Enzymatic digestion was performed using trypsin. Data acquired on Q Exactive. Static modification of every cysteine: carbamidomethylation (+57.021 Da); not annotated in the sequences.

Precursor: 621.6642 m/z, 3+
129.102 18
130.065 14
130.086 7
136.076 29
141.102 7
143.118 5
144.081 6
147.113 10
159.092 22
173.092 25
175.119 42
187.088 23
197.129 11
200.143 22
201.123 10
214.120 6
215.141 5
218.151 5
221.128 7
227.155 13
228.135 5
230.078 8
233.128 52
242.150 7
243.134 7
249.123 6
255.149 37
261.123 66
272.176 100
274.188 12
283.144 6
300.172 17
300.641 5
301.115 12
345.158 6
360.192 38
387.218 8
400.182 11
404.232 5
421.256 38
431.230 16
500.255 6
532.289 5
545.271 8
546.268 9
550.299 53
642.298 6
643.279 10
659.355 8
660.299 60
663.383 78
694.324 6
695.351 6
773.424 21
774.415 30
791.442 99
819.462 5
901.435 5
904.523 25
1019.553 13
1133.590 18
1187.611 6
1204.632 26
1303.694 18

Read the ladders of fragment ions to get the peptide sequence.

For the precursor at m/z 621.6642 in charge state 3+, the neutral mass is 1861.971 Da.

y series | from C-terminus | start H2O + H+ (19.018):
y1 175.119: +156.101 = R
y2 274.188: +99.069 = V
y3 421.256: +147.068 = F
y4 550.299: +129.043 = E
y5 663.383: +113.084 = L/I
y6 791.442: +128.059 = Q
y7 904.523: +113.081 = L/I
y8 1019.553: +115.030 = D
y9 1133.590: +114.037 = N
y10 1204.632: +71.042 = A
y11 1303.694: +99.062 = V
MH+ - last y ion: 559.28 = an unread stretch

b series, reading in from the N-terminus, initial value a proton (1.007):
b2 300.172: +299.165 = perhaps L/I + W (order unknown)
b? 659.355: +359.183 = an unread stretch

Joining the ladders at b 300.172 and y 1303.694: 260.12 = perhaps L/I + M(+15.99), or P + Y (order unknown)

The steps fix {299.165}{260.12}VANDLQLEFVR, where a mass stands for residues that they leave open. I and L are not distinguished.

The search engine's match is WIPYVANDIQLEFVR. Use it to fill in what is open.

WI accounts for the 299.165 gap (calc. 299.163).
PY accounts for the 260.12 gap (calc. 260.116).
The peptide's calculated mass is 1861.973 Da.

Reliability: 99%
Marked peaks: 136.076 imm(Y), 159.092 imm(W), 175.119 y1, 215.141 LE-CO internal, 230.078 ND internal, 233.128 PY-CO internal, 242.150 IQ internal, 243.134 LE internal, 261.123 PY internal, 272.176 a2, 274.188 y2, 300.172 b2, 301.115 AND internal, 360.192 PYV internal, 387.218 y6-H2O++, 400.182 VAND internal, 404.232 y3-NH3, 421.256 y3, 431.230 PYVA internal, 532.289 y4-H2O, 545.271 PYVAN internal, 550.299 y4, 659.355 b5, 660.299 PYVAND internal, 663.383 y5, 773.424 y6-H2O, 774.415 y6-NH3, 791.442 y6, 904.523 y7, 1019.553 y8, 1133.590 y9, 1187.611 y10-NH3, 1204.632 y10, 1303.694 y11